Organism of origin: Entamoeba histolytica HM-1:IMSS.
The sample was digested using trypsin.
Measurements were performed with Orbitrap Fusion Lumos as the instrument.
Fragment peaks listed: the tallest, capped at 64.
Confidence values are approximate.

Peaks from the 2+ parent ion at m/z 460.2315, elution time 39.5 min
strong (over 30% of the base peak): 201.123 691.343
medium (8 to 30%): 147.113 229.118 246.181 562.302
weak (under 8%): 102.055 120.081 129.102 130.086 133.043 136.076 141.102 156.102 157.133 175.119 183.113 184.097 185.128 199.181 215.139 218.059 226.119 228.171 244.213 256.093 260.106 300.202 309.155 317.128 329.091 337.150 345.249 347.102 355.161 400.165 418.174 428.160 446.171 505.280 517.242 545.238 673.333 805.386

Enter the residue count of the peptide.
Peptide length = 8 residues.

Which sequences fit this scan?
DLEGC(+57.02)VVK - 99%

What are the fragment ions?
147.113 is y(1), 246.181 is y(2), 345.249 is y(3), 505.280 is y(4), 562.302 is y(5), 691.343 is y(6), 229.118 is b(2), 129.102 is y(1)-H2O, 130.086 is y(1)-NH3, 228.171 is y(2)-H2O, 673.333 is y(6)-H2O, 201.123 is a(2), 218.059 is GC(+57.02) internal, 260.106 is C(+57.02)V internal, 317.128 is GC(+57.02)V internal, 329.091 is EGC(+57.02)-H2O internal, 347.102 is EGC(+57.02) internal, 446.171 is EGC(+57.02)V internal, 102.055 is immonium E, 133.043 is immonium C(cam)

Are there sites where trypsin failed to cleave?
None were missed.

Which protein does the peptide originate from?
Galactose-specific adhesin 170kD subunit (EHI_077500, C4M8N3), residues 457 to 464; the same sequence is also encoded elsewhere (other genes: 1).

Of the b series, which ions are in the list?
b2.

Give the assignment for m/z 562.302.
m/z 562.302: y(5), the last 5 residues (GCVVK), charge 1+.